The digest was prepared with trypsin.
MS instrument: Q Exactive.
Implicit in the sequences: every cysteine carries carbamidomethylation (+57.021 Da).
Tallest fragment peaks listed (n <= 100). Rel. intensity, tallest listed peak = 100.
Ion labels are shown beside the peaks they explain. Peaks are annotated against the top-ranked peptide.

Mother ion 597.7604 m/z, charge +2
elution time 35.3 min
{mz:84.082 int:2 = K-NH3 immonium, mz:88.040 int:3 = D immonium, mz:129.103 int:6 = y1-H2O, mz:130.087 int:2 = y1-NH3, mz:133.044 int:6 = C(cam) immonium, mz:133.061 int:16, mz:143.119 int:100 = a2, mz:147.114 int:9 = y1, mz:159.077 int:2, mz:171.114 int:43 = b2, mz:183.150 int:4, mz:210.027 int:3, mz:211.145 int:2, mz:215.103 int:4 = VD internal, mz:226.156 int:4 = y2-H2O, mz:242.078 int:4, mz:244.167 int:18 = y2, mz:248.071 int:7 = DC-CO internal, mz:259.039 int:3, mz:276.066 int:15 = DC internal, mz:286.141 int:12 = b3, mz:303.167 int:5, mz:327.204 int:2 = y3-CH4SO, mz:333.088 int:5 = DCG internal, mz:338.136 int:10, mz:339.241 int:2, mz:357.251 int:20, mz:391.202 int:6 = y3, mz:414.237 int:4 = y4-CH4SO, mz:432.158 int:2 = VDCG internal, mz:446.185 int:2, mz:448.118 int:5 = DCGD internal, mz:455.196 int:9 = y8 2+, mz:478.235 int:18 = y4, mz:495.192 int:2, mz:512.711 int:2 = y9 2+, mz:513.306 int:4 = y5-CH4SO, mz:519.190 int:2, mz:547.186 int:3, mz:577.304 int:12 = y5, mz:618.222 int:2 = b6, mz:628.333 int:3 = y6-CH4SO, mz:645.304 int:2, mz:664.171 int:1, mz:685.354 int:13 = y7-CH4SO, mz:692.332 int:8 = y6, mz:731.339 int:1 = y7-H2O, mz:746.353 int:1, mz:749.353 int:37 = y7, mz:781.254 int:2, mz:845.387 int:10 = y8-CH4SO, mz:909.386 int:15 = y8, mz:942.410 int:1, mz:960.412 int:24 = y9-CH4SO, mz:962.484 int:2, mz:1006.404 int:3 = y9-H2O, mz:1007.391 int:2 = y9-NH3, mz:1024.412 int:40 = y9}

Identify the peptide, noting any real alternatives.
AVDCGDVSM(+15.99)PK (confident)

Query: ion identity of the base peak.
Peak at m/z 143.119, assigned a2: the first 2 residues (AV), charge 1+, minus CO.